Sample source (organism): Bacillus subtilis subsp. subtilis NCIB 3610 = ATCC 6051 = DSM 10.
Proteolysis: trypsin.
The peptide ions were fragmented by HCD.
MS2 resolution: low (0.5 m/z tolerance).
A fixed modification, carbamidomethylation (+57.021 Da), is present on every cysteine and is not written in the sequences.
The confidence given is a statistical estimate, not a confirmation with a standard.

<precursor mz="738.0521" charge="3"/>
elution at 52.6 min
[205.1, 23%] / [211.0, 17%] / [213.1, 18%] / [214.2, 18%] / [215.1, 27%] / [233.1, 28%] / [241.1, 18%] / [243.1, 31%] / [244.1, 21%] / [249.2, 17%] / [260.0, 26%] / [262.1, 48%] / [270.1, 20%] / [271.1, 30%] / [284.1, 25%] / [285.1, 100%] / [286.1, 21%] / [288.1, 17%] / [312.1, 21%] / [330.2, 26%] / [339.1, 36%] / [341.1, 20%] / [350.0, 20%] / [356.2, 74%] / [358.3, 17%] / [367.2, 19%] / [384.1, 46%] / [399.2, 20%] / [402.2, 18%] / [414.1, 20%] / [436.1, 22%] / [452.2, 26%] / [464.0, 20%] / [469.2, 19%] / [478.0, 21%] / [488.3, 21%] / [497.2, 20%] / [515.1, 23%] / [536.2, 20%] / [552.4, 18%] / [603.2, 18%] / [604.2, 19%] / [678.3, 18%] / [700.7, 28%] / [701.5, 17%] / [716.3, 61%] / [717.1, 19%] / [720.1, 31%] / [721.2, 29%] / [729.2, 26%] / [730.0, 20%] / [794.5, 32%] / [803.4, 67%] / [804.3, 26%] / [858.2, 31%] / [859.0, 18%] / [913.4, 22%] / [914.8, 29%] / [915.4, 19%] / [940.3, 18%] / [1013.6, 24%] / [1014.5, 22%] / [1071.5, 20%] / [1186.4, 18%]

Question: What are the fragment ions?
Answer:
- y2, 260.0
- y4, 478.0
- y7, 803.4
- y7++, 402.2
- y8, 940.3
- y9, 1071.5
- y9++, 536.2
- y10, 1186.4
- y15++, 858.2
- y16++, 914.8
- b3, 285.1
- b4, 384.1
- b5, 497.2
- b9, 913.4
- b4-NH3, 367.2
- y12++ or y19+++, 700.7
- y7 iso1, 804.3

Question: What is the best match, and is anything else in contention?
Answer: LGNVLESVTLDMHPEVAM[Oxidation]IK (99%)

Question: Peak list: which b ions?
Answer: b3, b4, b5 and b9.

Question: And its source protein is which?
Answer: 4-diphosphocytidyl-2-C-methyl-D-erythritol kinase (ispE, P37550), residues 213 to 232.

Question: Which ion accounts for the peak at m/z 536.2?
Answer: The peak at m/z 536.2 comes from y9++, that is, the last 9 residues (MHPEVAMIK), charge 2+.